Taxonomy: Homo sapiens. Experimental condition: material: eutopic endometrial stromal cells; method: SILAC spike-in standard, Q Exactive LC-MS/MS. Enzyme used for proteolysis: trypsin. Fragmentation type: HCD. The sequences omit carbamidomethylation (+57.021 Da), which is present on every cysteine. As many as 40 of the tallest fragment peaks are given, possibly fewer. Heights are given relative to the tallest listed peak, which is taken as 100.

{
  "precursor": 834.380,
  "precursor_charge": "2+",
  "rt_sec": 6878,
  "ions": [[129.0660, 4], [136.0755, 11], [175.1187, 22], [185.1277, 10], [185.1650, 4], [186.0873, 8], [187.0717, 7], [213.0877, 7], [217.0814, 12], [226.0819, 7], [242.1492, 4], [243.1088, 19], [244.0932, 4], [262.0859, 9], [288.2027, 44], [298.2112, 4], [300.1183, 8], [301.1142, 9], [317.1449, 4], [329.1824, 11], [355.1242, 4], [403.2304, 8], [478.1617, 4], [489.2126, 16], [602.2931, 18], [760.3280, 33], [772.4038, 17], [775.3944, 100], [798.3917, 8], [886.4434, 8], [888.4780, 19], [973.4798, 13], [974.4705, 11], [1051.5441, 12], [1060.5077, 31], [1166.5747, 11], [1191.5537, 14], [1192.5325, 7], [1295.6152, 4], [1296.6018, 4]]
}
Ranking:
- ADGQEDYLPSSTVER selected as M+1: very likely, 90%
Mods: none; Calculated monoisotopic mass: 1665.7482 Da; Bond coverage: 9 of 14; Source protein: DENN domain-containing protein 2A (DENND2A, Q9ULE3); Species: Homo sapiens; Precursor neutral mass: 1666.745 Da (M+1 peak)
Peak assignments: 136.0755 imm Y; 175.1187 y1; 187.0717 b2; 226.0819 b3-H2O; 244.0932 b3; 301.1142 int(DGQ); 355.1242 b4-NH3; 403.2304 y3; 775.3944 y7; 888.4780 y8; 1051.5441 y9; 1166.5747 y10; 1295.6152 y11